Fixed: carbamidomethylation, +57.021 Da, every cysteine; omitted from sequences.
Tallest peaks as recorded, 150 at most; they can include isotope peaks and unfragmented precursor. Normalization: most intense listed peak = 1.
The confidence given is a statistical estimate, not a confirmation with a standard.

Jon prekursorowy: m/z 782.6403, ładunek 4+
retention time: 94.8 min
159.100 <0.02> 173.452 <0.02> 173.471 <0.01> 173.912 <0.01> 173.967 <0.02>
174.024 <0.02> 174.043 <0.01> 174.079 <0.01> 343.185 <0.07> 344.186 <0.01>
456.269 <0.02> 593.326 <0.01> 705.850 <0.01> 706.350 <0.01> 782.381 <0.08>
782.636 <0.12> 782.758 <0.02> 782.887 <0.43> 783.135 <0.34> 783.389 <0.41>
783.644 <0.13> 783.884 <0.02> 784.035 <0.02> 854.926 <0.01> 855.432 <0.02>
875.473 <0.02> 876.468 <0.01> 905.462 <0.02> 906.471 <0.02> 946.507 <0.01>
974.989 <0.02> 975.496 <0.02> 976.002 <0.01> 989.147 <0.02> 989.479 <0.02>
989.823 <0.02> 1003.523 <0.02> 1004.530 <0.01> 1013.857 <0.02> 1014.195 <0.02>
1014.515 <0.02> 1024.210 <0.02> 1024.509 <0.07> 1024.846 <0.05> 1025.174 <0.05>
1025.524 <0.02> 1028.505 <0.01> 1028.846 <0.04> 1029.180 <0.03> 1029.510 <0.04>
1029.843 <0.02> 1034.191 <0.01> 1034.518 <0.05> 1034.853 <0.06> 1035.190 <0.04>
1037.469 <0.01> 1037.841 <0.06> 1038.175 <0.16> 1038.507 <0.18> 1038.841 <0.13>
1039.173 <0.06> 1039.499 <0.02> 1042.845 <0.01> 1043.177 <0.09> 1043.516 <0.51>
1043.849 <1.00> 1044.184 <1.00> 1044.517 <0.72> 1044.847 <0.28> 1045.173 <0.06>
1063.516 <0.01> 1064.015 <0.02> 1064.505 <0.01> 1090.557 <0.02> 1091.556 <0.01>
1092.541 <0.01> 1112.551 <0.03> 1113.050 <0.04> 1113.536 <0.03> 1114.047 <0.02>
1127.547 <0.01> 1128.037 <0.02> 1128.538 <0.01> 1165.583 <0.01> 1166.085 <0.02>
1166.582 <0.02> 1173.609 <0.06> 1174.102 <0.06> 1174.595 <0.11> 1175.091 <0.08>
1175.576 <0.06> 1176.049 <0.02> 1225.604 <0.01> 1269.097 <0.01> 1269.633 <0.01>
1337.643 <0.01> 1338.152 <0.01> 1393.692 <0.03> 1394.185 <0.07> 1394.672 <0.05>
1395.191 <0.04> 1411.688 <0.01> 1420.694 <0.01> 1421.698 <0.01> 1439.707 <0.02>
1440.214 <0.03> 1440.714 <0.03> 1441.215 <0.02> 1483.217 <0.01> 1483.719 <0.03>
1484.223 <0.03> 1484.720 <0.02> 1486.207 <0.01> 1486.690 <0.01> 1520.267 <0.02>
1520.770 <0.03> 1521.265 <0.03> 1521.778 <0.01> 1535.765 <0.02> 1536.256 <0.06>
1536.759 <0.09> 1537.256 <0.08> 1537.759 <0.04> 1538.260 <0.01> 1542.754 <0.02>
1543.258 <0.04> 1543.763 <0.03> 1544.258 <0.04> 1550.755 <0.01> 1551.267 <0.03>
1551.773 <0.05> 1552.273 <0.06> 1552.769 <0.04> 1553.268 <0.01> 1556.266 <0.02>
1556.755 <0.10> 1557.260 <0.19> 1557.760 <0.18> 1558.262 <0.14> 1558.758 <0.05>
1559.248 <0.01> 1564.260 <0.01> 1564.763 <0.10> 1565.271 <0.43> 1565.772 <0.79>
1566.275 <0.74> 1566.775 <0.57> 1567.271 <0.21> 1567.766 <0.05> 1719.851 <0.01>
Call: FSLQERPAGSCLGAQVGPYSTGPASHISPR - fairly confident
Mods: only the fixed ones | Theoretical neutral mass: 3126.5305 Da | Precursor mass error: +0.5 ppm | Share of listed intensity explained: 6% | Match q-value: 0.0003 | Protein match: Calcium/calmodulin-dependent protein kinase kinase 1 (Camkk1, Q8VBY2) | Protein positions: 73-102 | Precursor neutral mass: 3126.532 Da
Fragment ions: 159.100 is z1 | 343.185 is z3 | 344.186 is z3+i | 456.269 is z4 | 593.326 is z5 | 705.850 is z14^2 | 706.350 is z14^2+i | 782.636 is precursor^4 | 854.926 is z17^2 | 855.432 is z17^2+i | 875.473 is c7 | 876.468 is c7+i | 905.462 is z9 | 906.471 is z9+H | 946.507 is c8 | 1003.523 is c9 | 1004.530 is c9+i | 1043.177 is precursor^3 | 1063.516 is z21^2 | 1064.015 is z21^2+i | 1090.557 is c10 | 1091.556 is c10+i | 1112.551 is c21^2 | 1113.050 is c21^2+i | 1127.547 is z23^2 | 1176.049 is z24^2 | 1393.692 is c27^2 | 1394.185 is c27^2+i | 1411.688 is z14+H | 1420.694 is c13 | 1421.698 is c13+i | 1564.260 is precursor^2

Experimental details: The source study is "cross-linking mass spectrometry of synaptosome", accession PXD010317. The sample is from Mus musculus. Recorded for this sample: run type: fraction series; strain: C57BL/6; material: hippocampus; extract: synaptosome fraction; treatment: DSSO cross-linking; fraction: SCX fraction 17. Enzymatic digestion was performed using trypsin. Instrument: LTQ Orbitrap Elite (fragmentation by ETD).